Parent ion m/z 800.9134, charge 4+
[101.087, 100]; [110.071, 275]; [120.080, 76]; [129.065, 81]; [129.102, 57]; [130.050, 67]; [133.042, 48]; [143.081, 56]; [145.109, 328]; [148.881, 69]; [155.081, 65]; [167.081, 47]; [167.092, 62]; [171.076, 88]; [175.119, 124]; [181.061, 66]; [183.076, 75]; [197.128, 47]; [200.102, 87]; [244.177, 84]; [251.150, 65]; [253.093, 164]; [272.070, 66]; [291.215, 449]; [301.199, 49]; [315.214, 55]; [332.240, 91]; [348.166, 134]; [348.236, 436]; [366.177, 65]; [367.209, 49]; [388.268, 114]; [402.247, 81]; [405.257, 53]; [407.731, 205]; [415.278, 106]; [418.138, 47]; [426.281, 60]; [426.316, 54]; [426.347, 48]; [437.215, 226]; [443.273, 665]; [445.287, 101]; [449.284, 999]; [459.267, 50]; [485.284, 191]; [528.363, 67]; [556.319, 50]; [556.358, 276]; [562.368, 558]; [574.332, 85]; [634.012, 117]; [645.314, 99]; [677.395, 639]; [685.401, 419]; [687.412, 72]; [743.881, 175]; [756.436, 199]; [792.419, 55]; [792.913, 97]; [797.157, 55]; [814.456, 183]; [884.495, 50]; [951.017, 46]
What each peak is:
| m/z | ion |
|---|---|
| 291.215 | y1 |
| 348.236 | y2 |
| 449.284 | y3 |
| 562.368 | y4 |
| 677.395 | y5 |
| 814.456 | y6 |
| 407.731 | y6²⁺ |
| 634.012 | y14³⁺ |
| 244.177 | b1 |
| 315.214 | b2 |
| 443.273 | b3 |
| 556.358 | b4 |
| 685.401 | b5 |
| 756.436 | b6 |
| 884.495 | b7 |
| 415.278 | a3 |
| 528.363 | a4 |
| 200.102 | AQ internal |
| 251.150 | IH internal |
| 253.093 | HD internal |
| 366.177 | IHD internal |
| 418.138 | C(+57.02)QE internal |
| 645.314 | PC(+57.02)K(+144.10)D internal |
| 110.071 | Imm-H |
| 133.042 | Imm-C(cam) |
| 145.109 | intact tag |
Peptide call: (+144.10)-VAQLEAQC(+57.02)QEPC(+57.02)K(+144.10)DTVQIHDITGK(+144.10) (confidence 0.99)
Share of listed intensity explained: 68%
Cleavages seen: 14 of 23
From protein: Fibrinogen gamma chain (FGG, P02679)
Position in protein: 154-177
Organism: Homo sapiens
Residues whose order the peaks leave open: C8-E10, P11-I18

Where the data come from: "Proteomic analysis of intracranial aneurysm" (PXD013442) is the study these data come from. The biological material was derived from Homo sapiens. The study examines the proteomic basis of intracranial aneurysm formation, rupture and subsequent cerebral vasospasm. Pooled brain vessel tissue and serum from three patient subgroups with intracranial aneurysm and a control group without cerebrovascular disorder were compared by iTRAQ labelling, with each run holding all four groups. Sample details: material: brain vessel tissue; groups in itraq mix: control and three intracranial aneurysm subgroups (pooled). Proteins were proteolysed with trypsin. Acquisition details: instrument LTQ Orbitrap, fragmentation HCD.